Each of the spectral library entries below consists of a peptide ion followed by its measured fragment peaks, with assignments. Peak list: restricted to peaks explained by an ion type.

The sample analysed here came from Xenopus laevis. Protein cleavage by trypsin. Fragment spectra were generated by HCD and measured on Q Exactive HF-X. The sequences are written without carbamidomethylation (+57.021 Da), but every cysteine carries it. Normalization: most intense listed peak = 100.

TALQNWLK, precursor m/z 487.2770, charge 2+
101.071	16	Q immonium
129.102	29	y1-H2O
130.086	13	y1-NH3
145.097	100	a2
147.113	22	y1
157.133	7	int. AL-CO
159.092	6	W immonium
173.092	53	b2
185.128	3	int. AL
242.150	11	int. LQ
243.109	5	int. QN
260.196	9	y2
268.165	2	b3-H2O
272.174	2	int. WL-CO
273.135	7	int. NW-CO
286.176	4	b3
300.170	2	int. WL
301.130	8	int. NW
356.192	10	int. LQN
401.234	2	y6++
414.213	5	int. NWL
427.231	2	int. ALQN
429.187	8	int. QNW
446.276	10	y3
542.271	9	int. LQNW
543.289	3	y4-NH3
560.318	23	y4
671.351	17	y5-NH3
688.376	29	y5
784.433	3	y6-NH3
801.460	47	y6
872.499	10	y7
Reliability: almost certain, 99%

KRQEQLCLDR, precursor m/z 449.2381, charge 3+
101.071	17	Q immonium
102.055	11	E immonium
112.087	16	R-NH3 immonium
133.043	16	C(cam) immonium
157.108	10	y1-H2O
158.092	13	y1-NH3
175.119	88	y1
262.651	6	b4-H2O++
263.142	8	b4-NH3++
268.176	12	b2-NH3
271.655	12	b4++
282.133	10	y4++
290.146	18	y2
327.172	20	b5-NH3++
335.684	7	b5++
393.700	8	y6-H2O++
403.230	32	y3
443.563	24	p-NH3+++
525.274	7	b4-NH3
542.306	11	b4
546.234	11	y4-NH3
563.261	100	y4
609.307	12	y9++
653.339	12	b5-NH3
670.362	9	b5
676.345	43	y5
787.374	10	y6-NH3
Reliability: almost certain, 99%

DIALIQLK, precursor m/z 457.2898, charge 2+
101.071	5	Q immonium
129.102	26	y1-H2O
130.086	6	y1-NH3
147.113	9	y1
157.134	3	int. IA-CO
185.128	6	int. IA
199.180	3	int. LI-CO
201.124	100	a2
227.175	3	int. LI
229.119	18	b2
242.150	13	int. IQ
260.197	9	y2
298.213	6	int. IAL
300.156	9	b3
355.233	6	int. LIQ
370.244	6	y3-H2O
371.228	6	y3-NH3
388.255	9	y3
413.241	2	b4
426.273	7	int. ALIQ
501.340	11	y4
614.424	7	y5
685.461	31	y6
Reliability: almost certain, 99%

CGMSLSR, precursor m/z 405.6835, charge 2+
104.053	27	M immonium
112.087	30	R-NH3 immonium
133.043	84	a1
157.108	4	y1-H2O
158.092	9	y1-NH3
175.119	48	y1
190.064	21	a2
218.059	58	b2
245.123	7	y2-NH3
262.150	24	y2
349.099	12	b3
357.224	4	y3-H2O
375.235	21	y3
396.679	15	p-H2O++
444.256	13	y4-H2O
462.267	100	y4
575.294	5	y5-H2O
593.307	48	y5
632.319	6	y6-H2O
650.328	69	y6
Reliability: almost certain, 99%

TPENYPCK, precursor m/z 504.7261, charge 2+
101.108	6	K immonium
102.055	40	E immonium
129.102	100	y1-H2O
130.086	38	y1-NH3
133.043	8	C(cam) immonium
136.076	20	Y immonium
147.113	90	y1
171.113	31	a2
199.108	35	b2
307.144	12	y2
328.150	7	b3
341.145	9	int. PEN
404.196	89	y3
454.202	61	y7++
567.258	13	y4
681.304	24	y5
792.336	10	y6-H2O
810.344	48	y6
907.395	14	y7
Reliability: almost certain, 99%

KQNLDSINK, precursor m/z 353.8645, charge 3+
101.108	15	a1
129.102	100	y1-H2O
130.086	14	y1-NH3
147.113	46	y1
231.139	4	y4++
239.150	12	b2-H2O
240.134	9	b2-NH3
243.145	10	y2-H2O
244.129	27	y2-NH3
257.161	11	b2
261.156	96	y2
371.204	72	b3
374.239	20	y3
443.262	4	y4-H2O
461.272	55	y4
467.261	10	b4-NH3
484.289	21	b4
558.288	19	y5-H2O
576.298	25	y5
599.317	4	b5
Reliability: almost certain, 99%